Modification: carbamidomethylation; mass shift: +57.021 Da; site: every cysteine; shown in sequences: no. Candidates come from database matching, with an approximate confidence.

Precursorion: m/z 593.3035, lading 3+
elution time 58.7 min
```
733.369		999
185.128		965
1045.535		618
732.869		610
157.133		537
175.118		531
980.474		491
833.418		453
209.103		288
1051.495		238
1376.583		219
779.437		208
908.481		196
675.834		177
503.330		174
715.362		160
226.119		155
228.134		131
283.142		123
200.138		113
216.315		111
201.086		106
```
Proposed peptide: IAEPQGHHEEFSIKR
ID confidence: 99%
Mods: none
Formula: C78H120N24O24
Calculated monoisotopic mass: 1776.8907 Da
Precursor mass error: -1.2 ppm
Bonds covered: 7 of 14
Peaks accounted for:
```
733.369		999 "y12 2+ iso1"
185.128		965 "b2"
1045.535		618 "y8"
732.869		610 "y12 2+"
157.133		537 "a2"
175.118		531 "y1"
980.474		491 "?"
833.418		453 "?"
209.103		288 "?"
1051.495		238 "?"
1376.583		219 "?"
779.437		208 "y6"
908.481		196 "y7"
675.834		177 "y11-NH3 2+"
503.330		174 "y4"
715.362		160 "?"
226.119		155 "int PQ"
228.134		131 "?"
283.142		123 "?"
200.138		113 "y3-NH3 2+"
216.315		111 "?"
201.086		106 "int AE"
```

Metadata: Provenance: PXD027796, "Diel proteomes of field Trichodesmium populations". Field populations of the nitrogen-fixing cyanobacterium Trichodesmium were sampled over a diel cycle in the subtropical Atlantic to follow day-night oscillations of the proteome. Colonies were collected in biological triplicate at several time points, and the study asks how photosynthesis and nitrogen fixation can occur together during the day. Sample conditions: organism: Trichodesmium; material: colonies of mixed morphology; setting: open ocean surface, subtropical Atlantic; extract: SDS protein extract, tryptic digest. Proteolysis was carried out with trypsin. These spectra were measured on Q Exactive HF.